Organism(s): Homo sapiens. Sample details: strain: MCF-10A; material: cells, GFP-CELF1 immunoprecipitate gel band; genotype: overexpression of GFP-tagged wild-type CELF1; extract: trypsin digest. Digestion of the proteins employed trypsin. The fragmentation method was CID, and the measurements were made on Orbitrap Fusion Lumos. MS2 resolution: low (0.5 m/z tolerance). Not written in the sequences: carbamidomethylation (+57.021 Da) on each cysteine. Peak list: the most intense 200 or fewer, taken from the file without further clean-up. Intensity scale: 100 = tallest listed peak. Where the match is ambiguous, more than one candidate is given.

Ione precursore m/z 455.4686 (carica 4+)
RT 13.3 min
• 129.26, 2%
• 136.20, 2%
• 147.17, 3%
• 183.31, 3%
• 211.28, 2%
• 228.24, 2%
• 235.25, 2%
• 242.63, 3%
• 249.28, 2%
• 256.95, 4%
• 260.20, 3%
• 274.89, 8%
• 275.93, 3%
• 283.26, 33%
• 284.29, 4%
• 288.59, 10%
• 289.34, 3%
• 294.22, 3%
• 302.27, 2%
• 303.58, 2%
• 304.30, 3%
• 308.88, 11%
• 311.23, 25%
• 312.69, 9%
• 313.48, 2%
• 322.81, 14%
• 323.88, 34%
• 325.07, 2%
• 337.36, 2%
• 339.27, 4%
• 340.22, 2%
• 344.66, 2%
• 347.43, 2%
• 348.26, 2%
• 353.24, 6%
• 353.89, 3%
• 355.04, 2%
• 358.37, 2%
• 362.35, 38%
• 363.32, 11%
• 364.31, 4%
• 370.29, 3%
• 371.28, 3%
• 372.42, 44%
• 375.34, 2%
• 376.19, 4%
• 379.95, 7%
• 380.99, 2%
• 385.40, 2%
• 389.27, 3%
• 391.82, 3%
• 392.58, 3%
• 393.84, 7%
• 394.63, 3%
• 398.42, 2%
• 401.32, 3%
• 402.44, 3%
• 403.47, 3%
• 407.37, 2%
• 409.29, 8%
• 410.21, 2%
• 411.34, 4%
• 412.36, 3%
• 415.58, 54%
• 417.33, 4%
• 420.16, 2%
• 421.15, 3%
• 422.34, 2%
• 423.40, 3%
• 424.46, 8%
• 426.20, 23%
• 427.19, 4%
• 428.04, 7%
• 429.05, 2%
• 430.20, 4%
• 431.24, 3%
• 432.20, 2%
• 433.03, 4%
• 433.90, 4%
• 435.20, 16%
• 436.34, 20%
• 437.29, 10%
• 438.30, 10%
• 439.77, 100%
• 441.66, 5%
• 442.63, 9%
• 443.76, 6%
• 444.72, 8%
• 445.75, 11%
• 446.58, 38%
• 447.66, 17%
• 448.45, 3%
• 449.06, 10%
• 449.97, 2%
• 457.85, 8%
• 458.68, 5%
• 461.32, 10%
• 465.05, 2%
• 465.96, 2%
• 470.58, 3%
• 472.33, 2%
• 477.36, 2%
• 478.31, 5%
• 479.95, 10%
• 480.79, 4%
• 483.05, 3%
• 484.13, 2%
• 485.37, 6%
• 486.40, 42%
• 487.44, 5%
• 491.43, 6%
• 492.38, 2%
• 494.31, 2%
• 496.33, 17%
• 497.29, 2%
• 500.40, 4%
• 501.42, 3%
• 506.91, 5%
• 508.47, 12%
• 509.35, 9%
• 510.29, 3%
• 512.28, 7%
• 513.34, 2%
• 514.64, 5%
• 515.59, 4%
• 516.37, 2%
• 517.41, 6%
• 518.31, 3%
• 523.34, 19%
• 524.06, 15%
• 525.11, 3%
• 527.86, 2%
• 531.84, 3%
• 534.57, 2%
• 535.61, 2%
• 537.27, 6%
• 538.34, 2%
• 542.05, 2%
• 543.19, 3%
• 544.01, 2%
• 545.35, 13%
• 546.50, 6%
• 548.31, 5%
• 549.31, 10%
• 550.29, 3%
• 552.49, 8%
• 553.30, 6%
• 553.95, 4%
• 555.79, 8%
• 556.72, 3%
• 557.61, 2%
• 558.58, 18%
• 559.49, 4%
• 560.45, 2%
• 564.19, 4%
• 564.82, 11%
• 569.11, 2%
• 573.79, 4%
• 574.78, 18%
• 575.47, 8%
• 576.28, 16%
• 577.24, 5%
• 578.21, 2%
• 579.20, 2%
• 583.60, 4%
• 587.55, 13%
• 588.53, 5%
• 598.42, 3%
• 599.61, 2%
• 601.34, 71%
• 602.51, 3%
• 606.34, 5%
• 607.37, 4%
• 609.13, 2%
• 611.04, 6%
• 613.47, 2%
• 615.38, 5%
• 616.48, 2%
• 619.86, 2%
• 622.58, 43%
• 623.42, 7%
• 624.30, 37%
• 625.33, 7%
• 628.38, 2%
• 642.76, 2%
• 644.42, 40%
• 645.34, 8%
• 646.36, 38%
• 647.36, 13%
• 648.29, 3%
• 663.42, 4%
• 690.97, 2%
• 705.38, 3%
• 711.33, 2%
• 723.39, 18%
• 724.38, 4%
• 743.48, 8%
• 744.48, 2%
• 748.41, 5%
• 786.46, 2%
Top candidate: PGM[+15.9949]HHPIQMKPADSEK, probability 0.95
Molecular formula: C77H123N23O24S2 | Calculated monoisotopic mass: 1817.8553 Da | Precursor error: -5.5 ppm | Bond coverage: 7 of 15 | Cleavage: one end was not made by the enzyme | Stretches of unproven order: G2-H5, P6-Q8, A12-D13, S14-K16
Peak labels: 415.58 y11+++, 622.58 y11++, 486.40 b13+++, 646.36 y6, 323.88 y6++, 523.34 b9++, 574.78 y15+++, 576.28 b5, 587.55 b10++, 647.36 y6 isotope, 288.59 b5++, 549.31 y5, 457.85 b8++, 577.24 b5 isotope, 550.29 y5 isotope